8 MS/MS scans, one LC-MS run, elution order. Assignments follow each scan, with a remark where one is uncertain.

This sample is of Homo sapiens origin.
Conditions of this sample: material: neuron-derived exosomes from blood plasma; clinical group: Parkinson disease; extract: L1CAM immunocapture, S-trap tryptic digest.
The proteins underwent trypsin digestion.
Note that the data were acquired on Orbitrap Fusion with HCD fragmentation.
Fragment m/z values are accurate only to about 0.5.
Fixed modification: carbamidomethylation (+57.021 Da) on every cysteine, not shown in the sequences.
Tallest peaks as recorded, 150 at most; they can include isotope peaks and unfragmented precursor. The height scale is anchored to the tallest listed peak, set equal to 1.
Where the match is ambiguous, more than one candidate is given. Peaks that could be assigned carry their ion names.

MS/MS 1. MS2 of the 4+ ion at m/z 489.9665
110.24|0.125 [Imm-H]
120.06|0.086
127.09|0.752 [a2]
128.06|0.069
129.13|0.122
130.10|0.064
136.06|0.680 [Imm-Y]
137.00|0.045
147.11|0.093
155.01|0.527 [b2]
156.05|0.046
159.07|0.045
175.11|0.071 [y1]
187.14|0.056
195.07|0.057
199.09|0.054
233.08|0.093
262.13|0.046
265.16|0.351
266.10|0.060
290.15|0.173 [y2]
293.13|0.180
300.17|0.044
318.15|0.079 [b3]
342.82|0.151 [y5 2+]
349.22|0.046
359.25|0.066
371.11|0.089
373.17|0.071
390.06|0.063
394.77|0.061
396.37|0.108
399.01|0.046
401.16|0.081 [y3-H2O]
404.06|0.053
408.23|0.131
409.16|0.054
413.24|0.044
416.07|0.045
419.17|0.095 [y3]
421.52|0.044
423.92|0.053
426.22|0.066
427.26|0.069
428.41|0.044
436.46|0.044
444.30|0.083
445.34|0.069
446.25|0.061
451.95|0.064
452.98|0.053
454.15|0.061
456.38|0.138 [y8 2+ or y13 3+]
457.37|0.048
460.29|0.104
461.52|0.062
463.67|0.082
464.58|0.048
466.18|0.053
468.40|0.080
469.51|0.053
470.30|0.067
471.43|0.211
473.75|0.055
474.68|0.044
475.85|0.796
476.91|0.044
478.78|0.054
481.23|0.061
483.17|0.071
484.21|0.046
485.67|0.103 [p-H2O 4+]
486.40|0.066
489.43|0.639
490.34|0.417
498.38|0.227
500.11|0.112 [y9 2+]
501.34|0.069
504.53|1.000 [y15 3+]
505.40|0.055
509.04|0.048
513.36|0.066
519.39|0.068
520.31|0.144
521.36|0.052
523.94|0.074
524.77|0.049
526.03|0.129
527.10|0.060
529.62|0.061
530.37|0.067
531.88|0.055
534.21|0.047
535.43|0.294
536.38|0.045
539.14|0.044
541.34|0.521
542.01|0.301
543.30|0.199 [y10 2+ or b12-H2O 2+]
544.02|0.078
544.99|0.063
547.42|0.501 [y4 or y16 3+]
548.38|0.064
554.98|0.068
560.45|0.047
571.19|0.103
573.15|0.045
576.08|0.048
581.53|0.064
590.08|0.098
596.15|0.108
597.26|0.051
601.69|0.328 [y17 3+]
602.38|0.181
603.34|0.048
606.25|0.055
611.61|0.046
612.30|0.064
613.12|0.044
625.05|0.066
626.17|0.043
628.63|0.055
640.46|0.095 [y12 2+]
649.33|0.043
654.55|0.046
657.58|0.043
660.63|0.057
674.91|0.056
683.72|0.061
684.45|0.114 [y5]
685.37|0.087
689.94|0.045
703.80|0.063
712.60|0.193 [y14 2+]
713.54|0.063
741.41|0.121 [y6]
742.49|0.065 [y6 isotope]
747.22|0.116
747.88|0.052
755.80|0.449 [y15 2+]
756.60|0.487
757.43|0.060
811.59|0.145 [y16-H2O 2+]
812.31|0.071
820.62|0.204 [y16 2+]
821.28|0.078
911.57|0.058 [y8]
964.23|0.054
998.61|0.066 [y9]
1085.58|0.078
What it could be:
- GPYESGSGHSSGLGHQES(fo)R [good, 90%]
Modified residues: formylation on S18
Chemical formula: C79H117N27O32
Monoisotopic mass: 1955.8358 Da
Precursor error: +0.6 ppm
Intensity explained: 36%
Bond coverage: 12 of 18
Protein's organism: Homo sapiens

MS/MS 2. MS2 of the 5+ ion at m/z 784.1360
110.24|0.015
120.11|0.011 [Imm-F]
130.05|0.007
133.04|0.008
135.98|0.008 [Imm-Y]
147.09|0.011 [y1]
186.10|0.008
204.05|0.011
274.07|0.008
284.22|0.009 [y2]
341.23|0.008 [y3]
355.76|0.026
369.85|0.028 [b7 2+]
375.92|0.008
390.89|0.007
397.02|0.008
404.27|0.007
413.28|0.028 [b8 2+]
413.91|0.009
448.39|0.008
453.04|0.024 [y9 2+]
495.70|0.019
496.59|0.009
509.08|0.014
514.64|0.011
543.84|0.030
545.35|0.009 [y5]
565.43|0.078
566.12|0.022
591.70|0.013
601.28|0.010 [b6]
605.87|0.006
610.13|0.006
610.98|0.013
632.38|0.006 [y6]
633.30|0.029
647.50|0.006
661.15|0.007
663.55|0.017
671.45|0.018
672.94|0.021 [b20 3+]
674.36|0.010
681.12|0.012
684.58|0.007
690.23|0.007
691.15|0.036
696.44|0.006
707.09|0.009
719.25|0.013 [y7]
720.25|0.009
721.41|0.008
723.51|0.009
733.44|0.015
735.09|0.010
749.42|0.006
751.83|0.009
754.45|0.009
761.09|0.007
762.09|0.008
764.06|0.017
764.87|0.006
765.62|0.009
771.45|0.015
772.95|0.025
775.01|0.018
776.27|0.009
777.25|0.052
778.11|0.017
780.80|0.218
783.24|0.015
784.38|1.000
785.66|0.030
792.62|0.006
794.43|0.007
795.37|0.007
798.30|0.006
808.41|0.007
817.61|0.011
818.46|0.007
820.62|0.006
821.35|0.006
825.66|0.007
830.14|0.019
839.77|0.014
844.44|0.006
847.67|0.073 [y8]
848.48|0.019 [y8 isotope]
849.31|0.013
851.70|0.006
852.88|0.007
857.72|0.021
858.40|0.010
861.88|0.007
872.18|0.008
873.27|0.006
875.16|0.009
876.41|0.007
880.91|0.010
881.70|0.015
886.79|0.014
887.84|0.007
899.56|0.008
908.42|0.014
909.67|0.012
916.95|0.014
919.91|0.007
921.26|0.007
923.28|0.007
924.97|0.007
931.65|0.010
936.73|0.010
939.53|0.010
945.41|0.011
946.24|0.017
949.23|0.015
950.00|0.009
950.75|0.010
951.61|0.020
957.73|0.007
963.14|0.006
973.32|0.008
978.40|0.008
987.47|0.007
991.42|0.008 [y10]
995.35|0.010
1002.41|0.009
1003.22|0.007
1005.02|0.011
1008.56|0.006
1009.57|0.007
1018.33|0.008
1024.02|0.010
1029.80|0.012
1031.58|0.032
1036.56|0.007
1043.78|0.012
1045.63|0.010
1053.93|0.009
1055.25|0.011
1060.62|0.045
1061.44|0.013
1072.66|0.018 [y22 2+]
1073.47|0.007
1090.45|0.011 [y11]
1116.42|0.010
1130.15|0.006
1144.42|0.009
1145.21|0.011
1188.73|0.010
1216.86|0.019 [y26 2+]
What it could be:
- HGSDFGHSSSYGQHGSGSGWSSSNGPHGSVSGQSSGFGHK isolated at M+1 [good, 90%]
- HGSDFGHSSSYGQHGSGSGWSSSN(deam)GPHGSVSGQSSGFGHK [speculative, 10%]
Modified residues: none
Chemical formula: C163H227N55O60
Monoisotopic mass: 3914.6402 Da
Intensity explained: 11%
Bond coverage: 16 of 39
Protein's organism: Homo sapiens

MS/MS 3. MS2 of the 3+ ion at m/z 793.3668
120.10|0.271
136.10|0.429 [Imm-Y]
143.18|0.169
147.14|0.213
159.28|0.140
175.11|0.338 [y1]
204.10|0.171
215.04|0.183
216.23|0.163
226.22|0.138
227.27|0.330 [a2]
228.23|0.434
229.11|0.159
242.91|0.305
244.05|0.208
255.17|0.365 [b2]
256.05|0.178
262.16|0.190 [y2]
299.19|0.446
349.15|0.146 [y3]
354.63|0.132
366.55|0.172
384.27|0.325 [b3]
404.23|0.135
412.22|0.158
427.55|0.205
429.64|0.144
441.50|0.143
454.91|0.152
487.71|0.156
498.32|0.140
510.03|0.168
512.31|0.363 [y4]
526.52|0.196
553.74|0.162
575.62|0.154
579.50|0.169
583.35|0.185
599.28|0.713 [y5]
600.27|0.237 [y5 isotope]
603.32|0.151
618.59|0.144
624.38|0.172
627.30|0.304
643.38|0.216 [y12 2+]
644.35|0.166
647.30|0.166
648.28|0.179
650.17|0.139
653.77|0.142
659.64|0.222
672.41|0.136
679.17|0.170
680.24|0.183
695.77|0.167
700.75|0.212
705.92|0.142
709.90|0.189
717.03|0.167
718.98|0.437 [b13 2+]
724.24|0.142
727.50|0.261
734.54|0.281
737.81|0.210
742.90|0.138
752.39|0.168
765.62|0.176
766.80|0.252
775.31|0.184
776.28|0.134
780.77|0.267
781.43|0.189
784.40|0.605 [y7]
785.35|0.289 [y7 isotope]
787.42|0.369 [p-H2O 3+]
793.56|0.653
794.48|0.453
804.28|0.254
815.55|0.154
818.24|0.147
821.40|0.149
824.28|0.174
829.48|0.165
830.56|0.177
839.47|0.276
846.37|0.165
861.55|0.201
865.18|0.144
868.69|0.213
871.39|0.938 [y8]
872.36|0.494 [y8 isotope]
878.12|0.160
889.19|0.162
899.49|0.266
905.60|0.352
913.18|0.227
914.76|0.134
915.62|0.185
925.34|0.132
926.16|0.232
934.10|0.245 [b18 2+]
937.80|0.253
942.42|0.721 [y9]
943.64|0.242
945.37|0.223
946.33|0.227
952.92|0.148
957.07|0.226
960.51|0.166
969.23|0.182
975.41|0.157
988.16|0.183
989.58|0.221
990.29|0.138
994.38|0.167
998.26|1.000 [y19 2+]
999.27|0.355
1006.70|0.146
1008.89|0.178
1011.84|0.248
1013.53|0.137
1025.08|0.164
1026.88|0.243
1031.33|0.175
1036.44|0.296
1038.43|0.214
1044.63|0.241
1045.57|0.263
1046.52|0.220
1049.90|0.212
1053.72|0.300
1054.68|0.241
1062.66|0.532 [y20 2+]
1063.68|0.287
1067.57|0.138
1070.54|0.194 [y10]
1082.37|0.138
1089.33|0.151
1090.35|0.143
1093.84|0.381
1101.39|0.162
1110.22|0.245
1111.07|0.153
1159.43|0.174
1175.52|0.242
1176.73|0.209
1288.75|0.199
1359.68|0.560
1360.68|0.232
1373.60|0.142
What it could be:
- (fo)-LLEGEDAHLSSQQASGQSYSSR [fair, 80%]
- anything else [speculative, 20%]

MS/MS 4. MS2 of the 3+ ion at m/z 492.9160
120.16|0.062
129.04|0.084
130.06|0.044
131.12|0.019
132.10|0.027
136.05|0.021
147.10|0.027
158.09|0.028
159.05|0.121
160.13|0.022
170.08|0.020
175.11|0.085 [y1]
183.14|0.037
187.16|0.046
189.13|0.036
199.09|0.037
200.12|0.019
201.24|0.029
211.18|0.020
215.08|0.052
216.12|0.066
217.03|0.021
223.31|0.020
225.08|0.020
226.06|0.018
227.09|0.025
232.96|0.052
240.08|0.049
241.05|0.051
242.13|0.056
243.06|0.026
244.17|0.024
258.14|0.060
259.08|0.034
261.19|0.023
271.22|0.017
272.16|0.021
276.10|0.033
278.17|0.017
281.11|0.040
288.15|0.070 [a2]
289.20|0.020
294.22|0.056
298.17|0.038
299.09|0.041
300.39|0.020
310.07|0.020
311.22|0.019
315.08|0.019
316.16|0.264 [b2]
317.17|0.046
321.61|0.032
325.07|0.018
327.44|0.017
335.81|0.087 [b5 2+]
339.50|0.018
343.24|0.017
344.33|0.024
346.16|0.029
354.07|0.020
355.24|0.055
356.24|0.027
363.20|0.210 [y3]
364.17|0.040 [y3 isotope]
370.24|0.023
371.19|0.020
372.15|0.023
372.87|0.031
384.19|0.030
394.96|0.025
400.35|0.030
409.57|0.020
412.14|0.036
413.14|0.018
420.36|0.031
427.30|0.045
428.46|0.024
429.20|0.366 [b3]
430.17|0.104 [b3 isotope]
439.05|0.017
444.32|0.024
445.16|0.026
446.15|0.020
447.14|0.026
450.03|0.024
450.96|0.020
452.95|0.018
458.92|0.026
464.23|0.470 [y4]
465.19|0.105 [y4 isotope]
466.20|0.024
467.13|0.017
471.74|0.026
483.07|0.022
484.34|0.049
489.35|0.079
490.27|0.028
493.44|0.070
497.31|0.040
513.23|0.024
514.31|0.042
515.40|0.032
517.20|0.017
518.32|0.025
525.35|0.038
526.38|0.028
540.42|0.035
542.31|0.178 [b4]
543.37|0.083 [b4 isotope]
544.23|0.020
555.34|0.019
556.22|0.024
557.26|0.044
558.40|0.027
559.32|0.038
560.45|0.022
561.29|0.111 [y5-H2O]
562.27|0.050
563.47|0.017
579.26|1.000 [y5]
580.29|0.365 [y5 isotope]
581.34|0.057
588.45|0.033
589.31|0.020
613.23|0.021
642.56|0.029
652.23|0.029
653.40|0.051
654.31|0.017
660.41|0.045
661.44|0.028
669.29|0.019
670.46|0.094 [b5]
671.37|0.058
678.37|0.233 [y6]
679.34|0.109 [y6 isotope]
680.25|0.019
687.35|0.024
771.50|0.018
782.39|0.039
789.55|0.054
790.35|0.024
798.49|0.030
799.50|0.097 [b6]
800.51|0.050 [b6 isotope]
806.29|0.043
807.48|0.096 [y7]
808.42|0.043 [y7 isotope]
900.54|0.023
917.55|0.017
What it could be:
- WELLQQ(deam)VDTSTR [fair, 80%]
- WELLQ(deam)QVDTSTR [speculative, 20%]
Protein's organism: Homo sapiens

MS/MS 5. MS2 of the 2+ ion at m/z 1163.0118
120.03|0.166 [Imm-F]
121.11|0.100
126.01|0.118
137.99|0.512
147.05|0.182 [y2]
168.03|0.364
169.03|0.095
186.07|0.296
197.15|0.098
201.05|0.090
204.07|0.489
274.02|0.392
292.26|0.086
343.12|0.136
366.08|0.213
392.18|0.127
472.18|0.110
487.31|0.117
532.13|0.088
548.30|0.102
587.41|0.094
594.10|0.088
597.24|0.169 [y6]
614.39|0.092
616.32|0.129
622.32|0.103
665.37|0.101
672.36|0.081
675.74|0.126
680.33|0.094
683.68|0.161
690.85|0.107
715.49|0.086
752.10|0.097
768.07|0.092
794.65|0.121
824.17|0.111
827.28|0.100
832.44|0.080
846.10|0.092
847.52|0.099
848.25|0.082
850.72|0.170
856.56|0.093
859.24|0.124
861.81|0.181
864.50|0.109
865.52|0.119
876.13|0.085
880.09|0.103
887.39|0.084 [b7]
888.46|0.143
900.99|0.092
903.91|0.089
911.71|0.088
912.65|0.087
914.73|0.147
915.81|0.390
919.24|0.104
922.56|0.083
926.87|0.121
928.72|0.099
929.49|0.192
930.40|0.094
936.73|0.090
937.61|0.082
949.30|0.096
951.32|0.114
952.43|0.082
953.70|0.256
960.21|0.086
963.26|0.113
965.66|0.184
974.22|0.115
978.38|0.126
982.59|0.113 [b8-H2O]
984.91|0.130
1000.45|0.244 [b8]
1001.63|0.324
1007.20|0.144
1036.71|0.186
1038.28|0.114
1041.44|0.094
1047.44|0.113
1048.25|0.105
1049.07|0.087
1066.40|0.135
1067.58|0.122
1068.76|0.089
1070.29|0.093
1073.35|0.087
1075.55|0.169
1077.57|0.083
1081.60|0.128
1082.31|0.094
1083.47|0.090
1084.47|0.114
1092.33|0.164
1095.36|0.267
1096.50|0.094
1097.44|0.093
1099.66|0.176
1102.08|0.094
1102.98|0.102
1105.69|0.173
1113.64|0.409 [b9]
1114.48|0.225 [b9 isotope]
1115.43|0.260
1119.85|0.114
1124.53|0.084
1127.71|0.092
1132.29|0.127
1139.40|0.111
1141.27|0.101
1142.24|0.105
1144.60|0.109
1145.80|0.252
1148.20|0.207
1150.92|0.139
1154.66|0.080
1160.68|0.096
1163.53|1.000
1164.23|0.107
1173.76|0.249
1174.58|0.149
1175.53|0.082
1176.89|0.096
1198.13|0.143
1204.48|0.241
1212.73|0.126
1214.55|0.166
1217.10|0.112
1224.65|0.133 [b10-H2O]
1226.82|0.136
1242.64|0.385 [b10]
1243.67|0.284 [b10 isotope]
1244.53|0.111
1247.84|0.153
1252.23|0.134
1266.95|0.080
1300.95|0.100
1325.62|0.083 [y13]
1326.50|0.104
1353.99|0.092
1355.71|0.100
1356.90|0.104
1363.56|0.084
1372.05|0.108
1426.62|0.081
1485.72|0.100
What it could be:
- EIETYHNLLEGGQEDFESSGA [tentative, 60%]
- anything else [tentative, 40%]

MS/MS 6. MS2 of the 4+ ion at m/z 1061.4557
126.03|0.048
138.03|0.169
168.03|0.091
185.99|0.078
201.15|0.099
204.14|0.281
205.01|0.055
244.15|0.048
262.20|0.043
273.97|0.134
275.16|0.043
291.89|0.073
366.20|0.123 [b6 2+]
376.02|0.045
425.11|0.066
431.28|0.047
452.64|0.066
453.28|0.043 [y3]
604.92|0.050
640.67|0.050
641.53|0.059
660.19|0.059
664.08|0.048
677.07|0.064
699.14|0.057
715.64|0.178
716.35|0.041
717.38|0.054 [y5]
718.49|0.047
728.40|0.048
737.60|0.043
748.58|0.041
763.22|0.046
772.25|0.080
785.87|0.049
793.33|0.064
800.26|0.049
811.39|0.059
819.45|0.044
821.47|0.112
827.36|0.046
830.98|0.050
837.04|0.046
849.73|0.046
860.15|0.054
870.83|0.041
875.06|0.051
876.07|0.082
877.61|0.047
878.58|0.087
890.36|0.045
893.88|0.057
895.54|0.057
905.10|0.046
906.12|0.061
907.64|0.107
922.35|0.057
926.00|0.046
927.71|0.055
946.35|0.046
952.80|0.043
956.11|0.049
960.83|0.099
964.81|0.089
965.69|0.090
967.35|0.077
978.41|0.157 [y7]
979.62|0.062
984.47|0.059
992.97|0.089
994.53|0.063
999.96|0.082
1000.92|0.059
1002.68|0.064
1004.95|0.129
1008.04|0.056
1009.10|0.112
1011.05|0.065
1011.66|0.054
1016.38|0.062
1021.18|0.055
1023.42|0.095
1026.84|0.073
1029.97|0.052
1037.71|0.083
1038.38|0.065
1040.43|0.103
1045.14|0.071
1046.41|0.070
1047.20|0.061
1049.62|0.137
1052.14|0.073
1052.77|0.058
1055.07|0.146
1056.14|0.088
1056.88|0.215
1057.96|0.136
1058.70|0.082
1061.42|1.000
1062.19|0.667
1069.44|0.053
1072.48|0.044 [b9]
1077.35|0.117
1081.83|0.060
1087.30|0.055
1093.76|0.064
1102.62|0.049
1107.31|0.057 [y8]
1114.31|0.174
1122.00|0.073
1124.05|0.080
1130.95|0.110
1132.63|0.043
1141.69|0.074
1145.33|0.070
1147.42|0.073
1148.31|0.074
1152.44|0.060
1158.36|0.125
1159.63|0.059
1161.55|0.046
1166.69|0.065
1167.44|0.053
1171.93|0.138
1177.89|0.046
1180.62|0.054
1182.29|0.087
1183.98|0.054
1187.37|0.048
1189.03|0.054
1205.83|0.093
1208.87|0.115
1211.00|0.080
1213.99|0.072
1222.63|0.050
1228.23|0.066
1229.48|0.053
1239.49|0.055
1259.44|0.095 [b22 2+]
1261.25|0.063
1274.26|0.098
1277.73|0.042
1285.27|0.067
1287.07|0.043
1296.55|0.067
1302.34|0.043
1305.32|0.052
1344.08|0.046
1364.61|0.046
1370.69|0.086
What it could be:
- KCDPTEVELDN(deam)QIVTATQSNICDEDSATETCYTYDR [speculative, 25%]
- KCDPTEVELDNQIVTATQSNICDEDSATETCYTYDR isolated at M+1 [speculative, 10%]
- KCDPTEVELDNQ(deam)IVTATQSNICDEDSATETCYTYDR [speculative, 10%]
- KCDPTEVELDNQIVTATQSN(deam)ICDEDSATETCYTYDR [speculative, 10%]
- anything else [tentative, 45%]

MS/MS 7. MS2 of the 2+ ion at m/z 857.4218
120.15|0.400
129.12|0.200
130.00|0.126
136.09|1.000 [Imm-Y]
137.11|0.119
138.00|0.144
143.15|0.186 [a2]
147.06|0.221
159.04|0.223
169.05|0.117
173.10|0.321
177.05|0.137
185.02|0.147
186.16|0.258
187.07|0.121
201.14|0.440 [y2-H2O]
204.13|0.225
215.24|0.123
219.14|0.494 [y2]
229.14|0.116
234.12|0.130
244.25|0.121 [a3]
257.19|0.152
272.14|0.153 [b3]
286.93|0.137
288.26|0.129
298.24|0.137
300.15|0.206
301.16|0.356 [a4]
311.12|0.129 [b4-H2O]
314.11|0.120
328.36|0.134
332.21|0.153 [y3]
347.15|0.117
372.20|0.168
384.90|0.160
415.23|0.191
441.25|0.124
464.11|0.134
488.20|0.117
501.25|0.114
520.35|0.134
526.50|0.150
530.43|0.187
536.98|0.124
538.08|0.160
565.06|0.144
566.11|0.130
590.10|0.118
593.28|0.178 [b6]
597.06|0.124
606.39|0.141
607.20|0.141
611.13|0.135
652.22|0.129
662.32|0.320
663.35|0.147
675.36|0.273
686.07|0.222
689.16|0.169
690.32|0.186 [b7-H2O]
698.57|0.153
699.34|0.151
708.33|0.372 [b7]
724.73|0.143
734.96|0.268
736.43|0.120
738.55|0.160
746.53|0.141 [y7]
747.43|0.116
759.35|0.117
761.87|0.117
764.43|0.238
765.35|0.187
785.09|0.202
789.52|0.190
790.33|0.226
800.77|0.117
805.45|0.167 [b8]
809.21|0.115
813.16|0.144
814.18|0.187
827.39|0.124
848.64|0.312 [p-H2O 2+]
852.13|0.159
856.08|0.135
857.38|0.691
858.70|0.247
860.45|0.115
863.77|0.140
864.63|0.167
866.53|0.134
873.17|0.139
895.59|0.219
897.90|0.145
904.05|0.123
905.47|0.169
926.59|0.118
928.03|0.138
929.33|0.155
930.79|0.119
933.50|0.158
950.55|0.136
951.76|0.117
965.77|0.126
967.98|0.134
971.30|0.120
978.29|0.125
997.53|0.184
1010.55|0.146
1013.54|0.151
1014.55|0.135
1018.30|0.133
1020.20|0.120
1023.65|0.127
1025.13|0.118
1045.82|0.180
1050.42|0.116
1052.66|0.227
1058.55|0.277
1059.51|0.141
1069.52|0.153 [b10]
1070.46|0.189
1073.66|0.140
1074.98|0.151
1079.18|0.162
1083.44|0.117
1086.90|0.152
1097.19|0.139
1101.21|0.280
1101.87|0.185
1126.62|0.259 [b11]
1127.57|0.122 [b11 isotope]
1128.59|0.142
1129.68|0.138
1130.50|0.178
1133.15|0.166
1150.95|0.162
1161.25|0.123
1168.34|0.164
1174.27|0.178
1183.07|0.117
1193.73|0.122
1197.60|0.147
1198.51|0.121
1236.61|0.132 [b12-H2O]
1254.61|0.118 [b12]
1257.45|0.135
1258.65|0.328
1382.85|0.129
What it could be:
- AVTGYTDPYTGQQISL [firm, 99%]
Modified residues: none
Chemical formula: C76H116N18O27
Monoisotopic mass: 1712.8257 Da
Precursor error: +1.9 ppm
Intensity explained: 20%
Bond coverage: 10 of 15
Protein's organism: Homo sapiens

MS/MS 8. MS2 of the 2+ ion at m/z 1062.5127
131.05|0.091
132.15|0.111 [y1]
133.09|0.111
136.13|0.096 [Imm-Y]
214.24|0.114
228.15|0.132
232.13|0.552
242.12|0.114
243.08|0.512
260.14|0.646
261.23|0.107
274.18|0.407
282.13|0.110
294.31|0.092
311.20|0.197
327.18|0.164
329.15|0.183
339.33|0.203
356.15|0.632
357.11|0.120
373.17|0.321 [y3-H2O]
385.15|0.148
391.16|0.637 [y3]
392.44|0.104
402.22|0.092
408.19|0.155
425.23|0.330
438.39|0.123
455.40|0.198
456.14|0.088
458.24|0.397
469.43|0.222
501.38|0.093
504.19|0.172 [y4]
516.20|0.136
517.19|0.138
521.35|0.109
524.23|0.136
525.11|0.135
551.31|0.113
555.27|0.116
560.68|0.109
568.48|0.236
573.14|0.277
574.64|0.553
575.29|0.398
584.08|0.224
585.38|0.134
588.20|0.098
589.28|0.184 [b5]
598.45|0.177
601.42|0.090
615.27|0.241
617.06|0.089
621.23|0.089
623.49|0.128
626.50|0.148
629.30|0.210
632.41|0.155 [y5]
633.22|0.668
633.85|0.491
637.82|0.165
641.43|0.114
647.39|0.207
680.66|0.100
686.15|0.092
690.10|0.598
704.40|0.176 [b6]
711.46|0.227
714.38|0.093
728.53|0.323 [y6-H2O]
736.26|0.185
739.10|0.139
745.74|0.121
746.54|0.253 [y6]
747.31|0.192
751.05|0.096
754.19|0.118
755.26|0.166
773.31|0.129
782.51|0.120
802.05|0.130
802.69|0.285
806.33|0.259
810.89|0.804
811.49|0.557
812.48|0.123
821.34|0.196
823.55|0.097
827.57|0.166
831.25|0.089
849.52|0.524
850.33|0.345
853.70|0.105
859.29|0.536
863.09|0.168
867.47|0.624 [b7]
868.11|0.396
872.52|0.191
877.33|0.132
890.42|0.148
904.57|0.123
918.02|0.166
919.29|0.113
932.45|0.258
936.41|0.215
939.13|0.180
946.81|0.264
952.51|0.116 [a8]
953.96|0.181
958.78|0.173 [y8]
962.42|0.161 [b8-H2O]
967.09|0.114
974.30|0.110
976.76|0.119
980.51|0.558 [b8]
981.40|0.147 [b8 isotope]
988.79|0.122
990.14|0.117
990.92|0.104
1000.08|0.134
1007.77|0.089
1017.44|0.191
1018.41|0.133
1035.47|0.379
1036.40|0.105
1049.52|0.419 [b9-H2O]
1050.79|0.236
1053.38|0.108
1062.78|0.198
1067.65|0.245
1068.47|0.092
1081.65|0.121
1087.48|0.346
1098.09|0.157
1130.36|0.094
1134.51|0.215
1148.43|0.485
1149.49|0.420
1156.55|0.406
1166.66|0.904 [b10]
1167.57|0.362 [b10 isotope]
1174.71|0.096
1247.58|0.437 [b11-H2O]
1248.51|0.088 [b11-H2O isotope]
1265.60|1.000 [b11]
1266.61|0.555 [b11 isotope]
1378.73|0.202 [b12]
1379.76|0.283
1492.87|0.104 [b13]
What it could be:
- MPCAEDYLSVVLNQLCVL [firm, 99%]
Modified residues: only the fixed ones
Chemical formula: C92H150N22O29S3
Monoisotopic mass: 2123.0101 Da
Precursor error: +0.3 ppm
Intensity explained: 24%
Bond coverage: 11 of 17
Protein's organism: Homo sapiens